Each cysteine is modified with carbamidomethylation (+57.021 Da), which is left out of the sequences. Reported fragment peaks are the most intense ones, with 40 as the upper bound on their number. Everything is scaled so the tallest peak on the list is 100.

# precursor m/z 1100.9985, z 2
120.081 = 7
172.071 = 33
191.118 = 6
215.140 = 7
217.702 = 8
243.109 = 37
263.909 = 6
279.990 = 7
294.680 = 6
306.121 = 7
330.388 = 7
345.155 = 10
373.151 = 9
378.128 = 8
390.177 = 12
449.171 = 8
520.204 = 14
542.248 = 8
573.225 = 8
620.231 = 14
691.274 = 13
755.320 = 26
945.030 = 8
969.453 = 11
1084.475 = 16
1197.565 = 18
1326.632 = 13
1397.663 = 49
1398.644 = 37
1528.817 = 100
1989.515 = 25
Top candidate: (carb)-QAFDDAIAELDTLNEDSYK
Assignment confidence: 90%
Close rivals: nothing close
Formula: C94H141N23O38 | Calculated monoisotopic mass: 2199.9808 Da | Intensity explained: 39% | Stretches of unproven order: I7-E9, T12-L13, N14-K19
Peak identities: 243.109 = b2 | 172.071 = b1 | 755.320 = y6 | 1197.565 = y10 | 1084.475 = y9 | 620.231 = b5 | 691.274 = b6 | 390.177 = b3 | 969.453 = y8 | 373.151 = b3-17 | 378.128 = int. FDD | 215.140 = int. TL | 120.081 = F immonium

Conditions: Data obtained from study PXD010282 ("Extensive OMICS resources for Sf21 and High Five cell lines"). The study covers Spodoptera frugiperda and Trichoplusia ni. Sample details: strain: High Five; material: cells; extract: tryptic peptides, high pH reversed-phase prefractionated; method: MaxQuant Andromeda peak list, HCD FTMS. The digesting enzyme was trypsin. Multiply charged fragments may be listed at their singly charged m/z, since the data were charge-deconvoluted.